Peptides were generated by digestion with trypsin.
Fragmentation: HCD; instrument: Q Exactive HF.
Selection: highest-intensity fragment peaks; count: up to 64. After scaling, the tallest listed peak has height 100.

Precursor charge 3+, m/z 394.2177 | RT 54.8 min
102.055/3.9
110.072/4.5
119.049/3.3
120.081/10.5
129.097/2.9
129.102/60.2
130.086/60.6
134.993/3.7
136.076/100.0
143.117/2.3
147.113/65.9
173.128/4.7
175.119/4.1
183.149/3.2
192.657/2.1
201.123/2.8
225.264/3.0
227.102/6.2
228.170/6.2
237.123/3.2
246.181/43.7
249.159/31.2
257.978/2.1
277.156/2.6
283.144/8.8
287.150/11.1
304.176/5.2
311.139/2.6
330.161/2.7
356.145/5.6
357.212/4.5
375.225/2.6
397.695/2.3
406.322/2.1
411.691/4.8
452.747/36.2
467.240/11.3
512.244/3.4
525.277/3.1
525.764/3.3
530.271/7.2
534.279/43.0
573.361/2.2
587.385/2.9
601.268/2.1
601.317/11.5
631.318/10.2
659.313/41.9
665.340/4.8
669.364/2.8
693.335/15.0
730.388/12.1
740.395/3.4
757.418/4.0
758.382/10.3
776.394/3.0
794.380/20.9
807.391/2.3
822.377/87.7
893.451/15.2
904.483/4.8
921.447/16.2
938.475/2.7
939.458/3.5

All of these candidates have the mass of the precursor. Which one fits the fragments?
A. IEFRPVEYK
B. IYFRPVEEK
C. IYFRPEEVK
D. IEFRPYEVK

C, IYFRPEEVK. Matched fragment ions of the b and y series: 2 for A, 7 for B, 9 for C and 4 for D.

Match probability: 99%
Interpreted peaks: y1 = 147.113 | y2 = 246.181 | y3 = 375.225 | y5 = 601.317 | y6 = 757.418 | y7 = 904.483 | y7 2+ = 452.747 | y8 2+ = 534.279 | b2 = 277.156 | y1-H2O = 129.102 | y1-NH3 = 130.086 | y2-H2O = 228.170 | y3-H2O = 357.212 | y6-NH3 = 740.395 | y8-H2O 2+ = 525.277 | y8-NH3 2+ = 525.764 | a2 = 249.159 | int(PE) = 227.102 | int(YF-CO) = 283.144 | int(FR) = 304.176 | int(YF) = 311.139 | int(PEE) = 356.145 | int(YFR) = 467.240 | int(RPEE) = 512.244 | int(FRPE) = 530.271 | E immonium = 102.055 | F immonium = 120.081 | Y immonium = 136.076